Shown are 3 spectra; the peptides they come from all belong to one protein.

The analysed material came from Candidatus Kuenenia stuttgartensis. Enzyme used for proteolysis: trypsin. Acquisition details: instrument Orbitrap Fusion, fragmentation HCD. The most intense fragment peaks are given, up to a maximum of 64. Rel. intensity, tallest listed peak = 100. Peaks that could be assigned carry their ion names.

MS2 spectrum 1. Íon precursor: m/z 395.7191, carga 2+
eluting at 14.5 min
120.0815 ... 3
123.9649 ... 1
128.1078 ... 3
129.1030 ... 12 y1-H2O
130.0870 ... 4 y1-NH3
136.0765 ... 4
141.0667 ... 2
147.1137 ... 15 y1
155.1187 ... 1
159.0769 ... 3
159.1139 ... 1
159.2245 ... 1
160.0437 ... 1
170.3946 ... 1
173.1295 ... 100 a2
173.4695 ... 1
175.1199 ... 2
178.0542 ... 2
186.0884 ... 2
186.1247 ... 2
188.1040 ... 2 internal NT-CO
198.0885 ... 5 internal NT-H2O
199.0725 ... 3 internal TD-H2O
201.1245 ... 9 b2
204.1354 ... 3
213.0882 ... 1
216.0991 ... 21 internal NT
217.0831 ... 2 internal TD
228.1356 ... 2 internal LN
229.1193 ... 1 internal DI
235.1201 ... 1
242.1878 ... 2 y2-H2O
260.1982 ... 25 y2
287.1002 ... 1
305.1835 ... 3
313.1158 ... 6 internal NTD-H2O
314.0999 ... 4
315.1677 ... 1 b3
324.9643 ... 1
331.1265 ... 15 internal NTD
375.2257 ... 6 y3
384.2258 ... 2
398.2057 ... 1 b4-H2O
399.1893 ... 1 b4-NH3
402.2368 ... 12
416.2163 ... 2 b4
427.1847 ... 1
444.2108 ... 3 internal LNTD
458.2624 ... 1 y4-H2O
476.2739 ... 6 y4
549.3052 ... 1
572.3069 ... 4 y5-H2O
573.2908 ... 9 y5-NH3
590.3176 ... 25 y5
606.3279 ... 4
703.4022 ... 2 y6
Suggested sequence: SLNTDIK (0.99)

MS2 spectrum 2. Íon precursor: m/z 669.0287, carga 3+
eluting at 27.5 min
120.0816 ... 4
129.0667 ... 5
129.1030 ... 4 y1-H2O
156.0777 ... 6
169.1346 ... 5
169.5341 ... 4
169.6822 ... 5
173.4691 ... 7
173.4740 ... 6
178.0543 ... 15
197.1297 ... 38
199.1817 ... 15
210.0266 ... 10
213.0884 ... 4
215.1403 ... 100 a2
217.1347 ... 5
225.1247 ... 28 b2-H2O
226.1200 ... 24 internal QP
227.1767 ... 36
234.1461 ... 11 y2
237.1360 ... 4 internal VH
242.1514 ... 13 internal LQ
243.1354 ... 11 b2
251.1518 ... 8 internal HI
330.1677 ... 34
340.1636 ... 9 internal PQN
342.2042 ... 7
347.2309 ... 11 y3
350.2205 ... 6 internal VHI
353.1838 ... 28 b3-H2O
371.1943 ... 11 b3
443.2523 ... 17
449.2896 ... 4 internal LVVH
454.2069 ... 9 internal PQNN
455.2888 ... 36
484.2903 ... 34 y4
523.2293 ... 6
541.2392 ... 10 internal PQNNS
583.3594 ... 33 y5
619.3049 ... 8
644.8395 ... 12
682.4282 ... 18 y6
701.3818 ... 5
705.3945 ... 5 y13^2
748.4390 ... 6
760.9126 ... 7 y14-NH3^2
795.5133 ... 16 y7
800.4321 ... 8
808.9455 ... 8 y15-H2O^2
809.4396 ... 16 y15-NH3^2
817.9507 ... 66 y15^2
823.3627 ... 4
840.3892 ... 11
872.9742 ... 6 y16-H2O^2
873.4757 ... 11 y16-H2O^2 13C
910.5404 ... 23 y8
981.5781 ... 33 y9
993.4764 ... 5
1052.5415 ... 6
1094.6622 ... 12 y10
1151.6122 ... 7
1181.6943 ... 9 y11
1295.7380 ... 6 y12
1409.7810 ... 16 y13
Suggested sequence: ELQPQNNSLADLVVHISK (0.99)

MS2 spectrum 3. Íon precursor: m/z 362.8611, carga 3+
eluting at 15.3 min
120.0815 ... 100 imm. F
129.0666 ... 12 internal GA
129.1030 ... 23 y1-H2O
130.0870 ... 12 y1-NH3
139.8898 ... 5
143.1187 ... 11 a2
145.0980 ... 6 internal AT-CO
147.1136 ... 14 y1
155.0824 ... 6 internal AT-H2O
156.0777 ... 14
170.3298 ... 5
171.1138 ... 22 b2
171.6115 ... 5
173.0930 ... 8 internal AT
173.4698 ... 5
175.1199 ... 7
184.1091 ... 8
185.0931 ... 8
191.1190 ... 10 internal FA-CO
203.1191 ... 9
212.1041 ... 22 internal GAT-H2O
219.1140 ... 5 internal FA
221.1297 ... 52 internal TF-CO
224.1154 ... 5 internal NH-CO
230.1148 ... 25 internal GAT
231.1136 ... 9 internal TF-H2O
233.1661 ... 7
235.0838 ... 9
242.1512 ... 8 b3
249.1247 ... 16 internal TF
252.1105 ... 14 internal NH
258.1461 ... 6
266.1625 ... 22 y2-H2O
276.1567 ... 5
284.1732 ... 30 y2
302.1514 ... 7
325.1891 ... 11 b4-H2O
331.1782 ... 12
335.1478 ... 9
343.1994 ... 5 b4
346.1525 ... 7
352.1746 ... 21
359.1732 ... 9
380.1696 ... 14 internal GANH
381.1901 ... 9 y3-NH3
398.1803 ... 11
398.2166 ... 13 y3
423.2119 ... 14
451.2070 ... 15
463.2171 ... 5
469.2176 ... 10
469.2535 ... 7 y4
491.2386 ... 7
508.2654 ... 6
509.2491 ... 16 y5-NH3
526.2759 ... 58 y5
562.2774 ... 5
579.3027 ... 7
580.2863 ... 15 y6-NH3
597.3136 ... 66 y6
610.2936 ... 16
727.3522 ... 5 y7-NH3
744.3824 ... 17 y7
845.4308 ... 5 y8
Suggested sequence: LGATFAGANHK (0.99)

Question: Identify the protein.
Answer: Putative octaprenyl diphosphate synthase (IspB, Q1Q7B3, Kuenenia stuttgartiensis).

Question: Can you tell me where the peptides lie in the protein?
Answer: ELQPQNNSLADLVVHISK (24-41), LGATFAGANHK (181-191), SLNTDIK (226-232).

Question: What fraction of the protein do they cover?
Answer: 11% (36 of 323 residues).